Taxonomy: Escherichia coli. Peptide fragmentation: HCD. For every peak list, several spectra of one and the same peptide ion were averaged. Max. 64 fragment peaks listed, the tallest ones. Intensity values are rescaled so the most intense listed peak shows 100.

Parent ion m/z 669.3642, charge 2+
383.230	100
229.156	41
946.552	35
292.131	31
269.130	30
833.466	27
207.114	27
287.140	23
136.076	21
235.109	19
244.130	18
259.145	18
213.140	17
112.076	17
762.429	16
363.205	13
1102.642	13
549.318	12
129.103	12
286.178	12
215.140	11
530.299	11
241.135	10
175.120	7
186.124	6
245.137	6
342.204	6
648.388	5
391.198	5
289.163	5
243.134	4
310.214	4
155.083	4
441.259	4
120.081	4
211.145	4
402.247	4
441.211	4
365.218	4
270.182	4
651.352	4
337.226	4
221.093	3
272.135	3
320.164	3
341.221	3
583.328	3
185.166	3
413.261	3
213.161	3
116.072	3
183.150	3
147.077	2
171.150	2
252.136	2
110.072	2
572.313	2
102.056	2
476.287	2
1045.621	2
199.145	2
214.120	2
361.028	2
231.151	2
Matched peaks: imm F at 120.08, imm Y at 136.08, y1 at 175.12, a2 at 207.11, b2 at 235.11, internal GVL at 270.18, y2-NH3 at 272.14, y2 at 289.16, b3 at 292.13, internal YGV at 320.16, internal GVLA at 341.22, a4 at 363.21, b4 at 391.20, y3 at 402.25, y4 at 549.32, y5 at 648.39
Ranked matches:
- AYGVLAN(+0.98)VFINR - confident
Modified residues: deamidation on N7 | Chemical formula: C62H96N16O17 | Cleavages seen: 8 of 11 | Protein's organism: Escherichia coli